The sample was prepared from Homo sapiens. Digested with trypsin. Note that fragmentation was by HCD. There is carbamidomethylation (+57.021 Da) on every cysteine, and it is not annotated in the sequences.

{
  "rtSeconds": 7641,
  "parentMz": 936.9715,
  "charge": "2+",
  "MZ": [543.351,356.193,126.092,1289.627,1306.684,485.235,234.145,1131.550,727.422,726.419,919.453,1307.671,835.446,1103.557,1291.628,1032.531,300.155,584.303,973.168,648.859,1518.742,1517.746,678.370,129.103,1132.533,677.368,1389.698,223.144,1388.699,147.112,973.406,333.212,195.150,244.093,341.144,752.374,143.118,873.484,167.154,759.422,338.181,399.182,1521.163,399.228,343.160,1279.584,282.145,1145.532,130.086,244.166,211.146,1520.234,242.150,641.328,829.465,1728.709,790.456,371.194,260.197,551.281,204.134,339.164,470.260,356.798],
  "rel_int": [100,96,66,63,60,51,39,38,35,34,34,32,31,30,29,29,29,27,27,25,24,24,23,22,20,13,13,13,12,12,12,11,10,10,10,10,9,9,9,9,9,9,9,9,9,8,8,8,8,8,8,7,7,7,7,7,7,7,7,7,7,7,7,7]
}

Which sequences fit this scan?
[+42.0106]-NAKEVGEAICTDPLVSK
Estimated confidence: near certain, 98%

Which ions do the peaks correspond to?
147.112 = y1; 234.145 = y2; 333.212 = y3; 543.351 = y5; 759.422 = y7; 919.453 = y8; 1032.531 = y9; 1103.557 = y10; 1289.627 = y12; 1388.699 = y13; 1517.746 = y14; 356.193 = b3; 485.235 = b4; 584.303 = b5; 641.328 = b6; 129.103 = y1-H2O; 130.086 = y1-NH3; 338.181 = b3-H2O; 339.164 = b3-NH3; 211.146 = internal PL; 371.194 = internal GEAI; 1389.698 = y13 isotope; 1518.742 = y14 isotope